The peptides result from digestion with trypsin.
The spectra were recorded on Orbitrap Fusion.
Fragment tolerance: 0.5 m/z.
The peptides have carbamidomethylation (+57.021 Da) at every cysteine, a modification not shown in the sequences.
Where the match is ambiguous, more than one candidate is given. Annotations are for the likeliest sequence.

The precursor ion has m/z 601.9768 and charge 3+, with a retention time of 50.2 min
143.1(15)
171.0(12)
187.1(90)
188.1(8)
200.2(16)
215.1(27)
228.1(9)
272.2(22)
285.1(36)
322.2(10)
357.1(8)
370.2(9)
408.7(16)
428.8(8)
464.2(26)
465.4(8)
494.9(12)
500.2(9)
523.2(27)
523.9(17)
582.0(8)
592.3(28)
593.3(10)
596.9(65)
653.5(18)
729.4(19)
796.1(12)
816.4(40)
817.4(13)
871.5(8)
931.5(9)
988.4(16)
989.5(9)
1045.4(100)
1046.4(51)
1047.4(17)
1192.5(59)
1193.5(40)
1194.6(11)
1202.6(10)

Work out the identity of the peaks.
y2 +FR = 322.2 | y4 +AA = 464.2 | y5 +Q = 592.3 | y6 +H = 729.4 | y7 +S = 816.4 | y8 +D = 931.5 | y10 +GG = 1045.4 | y10²⁺ = 523.2 | y11 +F = 1192.5 | y11²⁺ = 596.9 | y12²⁺ +L = 653.5 | b2 +TL = 215.1 | b3 +G = 272.2 | a2 = 187.1 | b8²⁺ or y7²⁺ = 408.7 | y9²⁺ or b10²⁺ = 494.9 | y9 or b10 = 988.4 | y4 M+1 = 465.4 | y5 M+1 = 593.3 | y7 M+1 = 817.4 | y10 M+1 = 1046.4 | y11 M+1 = 1193.5

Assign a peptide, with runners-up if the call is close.
1) TLGLNLFGGDSHQAAFR [99%]

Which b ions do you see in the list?
b2 and b3.

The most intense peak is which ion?
The ion y10 accounts for m/z 1045.4: the last 10 residues (GGDSHQAAFR), charge 1+.

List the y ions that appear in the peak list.
y2, y4, y5, y6, y7, y8, y10, y11 and y12.

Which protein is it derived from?
DAR GTPase 3, chloroplastic (DGP3, Q8H1F6), residues 336 to 352; number of other genes with the same peptide: 1.